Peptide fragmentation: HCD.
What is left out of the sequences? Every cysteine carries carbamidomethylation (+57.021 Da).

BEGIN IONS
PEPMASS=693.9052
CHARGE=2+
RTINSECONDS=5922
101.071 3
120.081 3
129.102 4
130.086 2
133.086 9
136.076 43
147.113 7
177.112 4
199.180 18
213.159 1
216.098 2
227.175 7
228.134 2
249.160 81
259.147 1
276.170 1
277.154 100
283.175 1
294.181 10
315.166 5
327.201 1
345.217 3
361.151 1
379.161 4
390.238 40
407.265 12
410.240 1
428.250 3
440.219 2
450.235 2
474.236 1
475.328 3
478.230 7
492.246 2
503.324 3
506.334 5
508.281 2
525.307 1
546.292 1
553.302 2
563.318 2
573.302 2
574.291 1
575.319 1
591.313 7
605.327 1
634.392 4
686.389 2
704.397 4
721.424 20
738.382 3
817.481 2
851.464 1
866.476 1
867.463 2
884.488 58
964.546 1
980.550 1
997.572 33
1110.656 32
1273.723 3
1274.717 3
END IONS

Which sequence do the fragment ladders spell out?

Precursor m/z 693.9052, charge 2+, neutral mass 1385.796 Da.

y series read C-terminus first; origin at water plus a proton (19.018):
y1 147.113: +128.095 = K
y2 294.181: +147.068 = F
y3 407.265: +113.084 = L/I
y4 506.334: +99.069 = V
y5 634.392: +128.058 = Q
y6 721.424: +87.032 = S
y7 884.488: +163.064 = Y
y8 997.572: +113.084 = L/I
y9 1110.656: +113.084 = L/I
y10 1273.723: +163.067 = Y
Whole peptide (MH+) minus the last y ion: 113.08 = L/I

From the N-terminus, the b series, with one proton (1.007) as its origin:
b2 277.154: +276.147 = a gap, perhaps L/I + Y
b3 390.238: +113.084 = L/I
b4 503.324: +113.086 = L/I
b? 980.550: +477.226 = an unresolved gap
Going from the last b ion to the whole peptide (MH+ minus water): 388.24 = an unresolved gap

LYLIYSQVLFK is the matched peptide, and its calculated mass is 1385.796 Da. The masses do not tell L from I, so that choice is not read from the ladders.

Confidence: confident
Identified fragments: 101.071 Q immonium; 120.081 F immonium; 129.102 y1-H2O; 130.086 y1-NH3; 136.076 Y immonium; 147.113 y1; 199.180 int LI-CO; 213.159 int VL; 216.098 int SQ; 227.175 int LI; 228.134 int QV; 249.160 a2; 259.147 b2-H2O; 276.170 y2-H2O; 277.154 b2; 294.181 y2; 315.166 int SQV; 361.151 int YSQ-H2O; 379.161 int YSQ; 390.238 b3; 407.265 y3; 428.250 int SQVL; 475.328 a4; 478.230 int YSQV; 492.246 int IYSQ; 503.324 b4; 506.334 y4; 553.302 int YLIY; 634.392 y5; 704.397 y6-NH3; 721.424 y6; 866.476 y7-H2O; 867.463 y7-NH3; 884.488 y7; 980.550 b8; 997.572 y8; 1110.656 y9; 1273.723 y10; 1274.717 y10 isotope